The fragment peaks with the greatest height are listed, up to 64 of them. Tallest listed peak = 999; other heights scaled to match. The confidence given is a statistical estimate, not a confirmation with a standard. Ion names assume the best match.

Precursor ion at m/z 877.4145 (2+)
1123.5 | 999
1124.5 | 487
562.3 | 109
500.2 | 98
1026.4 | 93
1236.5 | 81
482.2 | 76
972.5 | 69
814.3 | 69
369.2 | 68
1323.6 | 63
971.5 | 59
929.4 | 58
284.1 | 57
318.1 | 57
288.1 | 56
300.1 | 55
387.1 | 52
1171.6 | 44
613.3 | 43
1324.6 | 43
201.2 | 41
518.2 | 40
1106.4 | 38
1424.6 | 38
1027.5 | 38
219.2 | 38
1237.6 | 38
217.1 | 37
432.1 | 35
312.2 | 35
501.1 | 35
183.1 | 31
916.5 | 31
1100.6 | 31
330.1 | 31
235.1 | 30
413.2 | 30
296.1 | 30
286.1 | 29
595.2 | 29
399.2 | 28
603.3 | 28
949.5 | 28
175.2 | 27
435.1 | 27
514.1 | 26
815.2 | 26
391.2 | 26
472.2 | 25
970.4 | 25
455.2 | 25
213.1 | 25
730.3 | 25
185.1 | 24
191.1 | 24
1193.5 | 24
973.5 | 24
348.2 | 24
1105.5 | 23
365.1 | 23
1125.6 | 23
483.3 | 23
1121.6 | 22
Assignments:
175.2: y1
183.1: b2-H2O
201.2: b2
288.1: y2
312.2: b3-H2O
330.1: b3
391.2: y3
413.2: b4-H2O
500.2: b5-H2O
501.1: b5-H2O isotope
518.2: b5
562.3: y9 2+
603.3: a6
613.3: b6-H2O
814.3: y6
815.2: y6 isotope
929.4: y7
1026.4: y8
1027.5: y8 isotope
1105.5: y9-H2O
1106.4: y9-NH3
1123.5: y9
1124.5: y9 isotope
1236.5: y10
1237.6: y10 isotope
1323.6: y11
1324.6: y11 isotope
1424.6: y12
Call: ISETSLPPDMYECLR
Reliability: 99%
Mods: none; Molecular formula: C75H120N18O26S2; Calculated monoisotopic mass: 1752.8063 Da; Precursor error: +4.7 ppm; Explained intensity: 68%; Bonds covered: 11 of 14; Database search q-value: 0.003; Protein: Lumican (LUM, P51884); Position in protein: 316-330; Species: Homo sapiens; Observed mass: 1752.814 Da; Stretches of unproven order: I1-S2, M10-E12

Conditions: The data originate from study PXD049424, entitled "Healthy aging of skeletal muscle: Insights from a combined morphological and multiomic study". The biological source of the sample is Homo sapiens. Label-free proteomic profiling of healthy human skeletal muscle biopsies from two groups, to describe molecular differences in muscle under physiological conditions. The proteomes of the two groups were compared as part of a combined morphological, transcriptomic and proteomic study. Proteins were digested with trypsin. These are HCD spectra acquired on Orbitrap Fusion Lumos. Fragment tolerance: 0.5 m/z.